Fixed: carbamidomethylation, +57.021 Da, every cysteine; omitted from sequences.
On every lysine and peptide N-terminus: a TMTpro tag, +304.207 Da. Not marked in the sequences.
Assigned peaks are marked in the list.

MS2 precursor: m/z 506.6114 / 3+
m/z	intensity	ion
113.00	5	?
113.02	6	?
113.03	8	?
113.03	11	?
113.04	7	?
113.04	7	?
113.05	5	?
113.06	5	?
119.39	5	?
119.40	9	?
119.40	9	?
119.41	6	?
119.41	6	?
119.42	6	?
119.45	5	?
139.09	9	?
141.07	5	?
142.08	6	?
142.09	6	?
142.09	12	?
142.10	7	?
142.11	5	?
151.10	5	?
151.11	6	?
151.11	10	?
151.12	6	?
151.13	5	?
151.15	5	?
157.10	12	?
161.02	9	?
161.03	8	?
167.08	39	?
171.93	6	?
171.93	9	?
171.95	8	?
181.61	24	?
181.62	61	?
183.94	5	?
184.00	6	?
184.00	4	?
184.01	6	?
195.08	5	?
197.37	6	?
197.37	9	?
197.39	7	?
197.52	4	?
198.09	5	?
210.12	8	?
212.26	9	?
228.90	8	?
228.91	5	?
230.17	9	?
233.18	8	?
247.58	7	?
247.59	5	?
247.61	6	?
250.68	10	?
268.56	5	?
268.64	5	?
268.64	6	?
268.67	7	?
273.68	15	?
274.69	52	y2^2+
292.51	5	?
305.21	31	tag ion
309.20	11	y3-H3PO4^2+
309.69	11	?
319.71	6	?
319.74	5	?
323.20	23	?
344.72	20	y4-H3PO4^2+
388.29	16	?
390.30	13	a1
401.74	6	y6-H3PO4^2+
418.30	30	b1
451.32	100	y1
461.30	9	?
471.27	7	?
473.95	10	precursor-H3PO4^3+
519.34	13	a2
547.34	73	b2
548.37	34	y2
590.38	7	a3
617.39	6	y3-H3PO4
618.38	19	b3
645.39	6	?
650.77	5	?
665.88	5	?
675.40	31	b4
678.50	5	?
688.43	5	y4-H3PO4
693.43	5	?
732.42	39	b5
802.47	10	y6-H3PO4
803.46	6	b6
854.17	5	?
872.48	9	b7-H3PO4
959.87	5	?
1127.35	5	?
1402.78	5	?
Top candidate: LEAGGAS[Phospho]PK [0.99]
PTMs: phosphorylation on S7
Formula: C51[13C]14H111N12[15N]4O22P
Monoisotopic mass: 1516.8148 Da
Precursor error: -1.6 ppm
Matched intensity: 44%
Bond coverage: 8 of 8
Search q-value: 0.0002
Protein: Uncharacterized protein C6orf47 (C6orf47, O95873)
Species: Homo sapiens
Observed mass: 1516.812 Da

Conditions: Species of origin: Homo sapiens. Recorded for this sample: strain: RPE1; material: cells; tmt mix: wild type and Cdh1 mutant, barasertib and untreated. Proteolysis was carried out with trypsin. Fragmentation was carried out by HCD, with Orbitrap Eclipse as the instrument.